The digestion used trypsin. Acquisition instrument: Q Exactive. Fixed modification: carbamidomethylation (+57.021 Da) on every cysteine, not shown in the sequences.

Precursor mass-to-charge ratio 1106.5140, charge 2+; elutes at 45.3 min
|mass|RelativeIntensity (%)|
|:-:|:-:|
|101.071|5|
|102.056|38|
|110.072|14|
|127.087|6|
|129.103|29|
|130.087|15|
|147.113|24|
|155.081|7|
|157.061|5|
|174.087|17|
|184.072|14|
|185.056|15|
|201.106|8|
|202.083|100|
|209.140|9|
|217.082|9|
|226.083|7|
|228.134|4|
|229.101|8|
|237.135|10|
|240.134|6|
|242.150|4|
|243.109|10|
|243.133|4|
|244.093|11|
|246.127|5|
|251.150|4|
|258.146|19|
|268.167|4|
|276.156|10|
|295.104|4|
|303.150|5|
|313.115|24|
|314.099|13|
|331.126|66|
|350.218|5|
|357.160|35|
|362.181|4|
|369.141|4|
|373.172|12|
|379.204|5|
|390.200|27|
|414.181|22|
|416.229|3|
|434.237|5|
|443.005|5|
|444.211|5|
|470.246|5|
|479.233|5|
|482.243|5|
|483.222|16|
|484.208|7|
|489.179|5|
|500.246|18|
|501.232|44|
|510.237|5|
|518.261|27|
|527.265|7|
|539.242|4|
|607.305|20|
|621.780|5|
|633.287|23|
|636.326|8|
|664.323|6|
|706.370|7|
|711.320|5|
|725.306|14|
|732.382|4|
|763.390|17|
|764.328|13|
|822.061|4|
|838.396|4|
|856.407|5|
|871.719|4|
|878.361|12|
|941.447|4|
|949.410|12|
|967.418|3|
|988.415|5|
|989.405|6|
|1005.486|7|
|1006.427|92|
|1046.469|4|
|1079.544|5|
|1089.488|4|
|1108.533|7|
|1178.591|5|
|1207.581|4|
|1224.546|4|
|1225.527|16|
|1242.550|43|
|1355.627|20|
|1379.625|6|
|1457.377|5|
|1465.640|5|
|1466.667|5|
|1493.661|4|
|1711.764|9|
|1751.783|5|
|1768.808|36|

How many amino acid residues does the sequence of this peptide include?
20 amino acid residues.

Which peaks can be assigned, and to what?
y1 147.113
y2 276.156
y3 390.200
y4 518.261
y5 633.287
y6 764.328
y7 878.361
y8 949.410
y9 1006.427
y11 1242.550
y11^2 621.780
y12 1355.627
y15^2 856.407
y16 1768.808
y17^2 941.447
b2 202.083
b3 331.126
b4 444.211
b5 501.232
y1-H2O 129.103
y1-NH3 130.087
y2-H2O 258.146
y3-NH3 373.172
y4-H2O 500.246
y9-H2O 988.415
y9-NH3 989.405
y11-H2O 1224.546
y11-NH3 1225.527
y13-NH3 1466.667
y16-NH3 1751.783
b2-H2O 184.072
b2-NH3 185.056
b3-H2O 313.115
b3-NH3 314.099
b5-H2O 483.222
b5-NH3 484.208
b7-H2O 711.320
a2 174.087
internal-GP-CO 127.087
internal-GP 155.081
internal-PM-CO 201.106
internal-HV-CO 209.140
internal-SE 217.082
internal-VGA 228.134
internal-PM 229.101
internal-HV 237.135
internal-QL 242.150
internal-QN 243.109
internal-EL 243.133
internal-DQ 244.093
internal-LH 251.150
internal-LGP 268.167
internal-LHV 350.218
internal-PMQ 357.160
internal-GPMQ 414.181
internal-PMQL 470.246
internal-NMDQ 489.179
internal-PMQLH 607.305
internal-PMQLHV 706.370
imm Q 101.071
imm E 102.056
imm H 110.072

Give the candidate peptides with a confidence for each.
NSELGPMQLHVGANMDQNEK, almost certain

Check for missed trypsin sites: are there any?
No, none.

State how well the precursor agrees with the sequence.
The calculated m/z is 1106.5097, so the error is +3.9 ppm.